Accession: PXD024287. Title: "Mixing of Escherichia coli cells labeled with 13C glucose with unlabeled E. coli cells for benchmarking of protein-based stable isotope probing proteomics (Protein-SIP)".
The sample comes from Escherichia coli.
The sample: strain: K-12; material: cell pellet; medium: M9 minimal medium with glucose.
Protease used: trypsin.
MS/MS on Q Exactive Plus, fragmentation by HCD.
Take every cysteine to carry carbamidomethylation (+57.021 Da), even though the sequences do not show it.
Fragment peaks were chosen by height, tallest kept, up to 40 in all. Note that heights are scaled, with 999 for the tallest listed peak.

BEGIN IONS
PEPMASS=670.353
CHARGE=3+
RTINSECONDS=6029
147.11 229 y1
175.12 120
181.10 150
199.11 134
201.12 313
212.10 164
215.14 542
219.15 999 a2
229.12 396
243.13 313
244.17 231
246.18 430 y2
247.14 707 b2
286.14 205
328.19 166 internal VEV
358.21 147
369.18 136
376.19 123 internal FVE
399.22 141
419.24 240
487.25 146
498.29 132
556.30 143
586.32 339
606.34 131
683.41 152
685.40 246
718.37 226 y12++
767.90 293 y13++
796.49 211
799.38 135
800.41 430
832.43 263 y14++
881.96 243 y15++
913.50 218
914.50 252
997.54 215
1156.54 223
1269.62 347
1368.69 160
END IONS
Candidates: {"VFVEVFDEEALKLEDVK": 0.90}
PTMs: none; Calculated mass: 2008.0405 Da; Bonds covered: 6 of 16; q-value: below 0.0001; Precursor neutral mass: 2008.037 Da; Order taken from the database: V1-F2, F6-D15
Looks chimeric with: LKDGVGLLPTVLDVVENPK (3+), giving 244.17 [y2]; 358.21 [y3]; 487.25 [y4]; 586.32 [y5]; 683.41 [b7]; 796.49 [b8]; 800.41 [y7]; 913.50 [y8]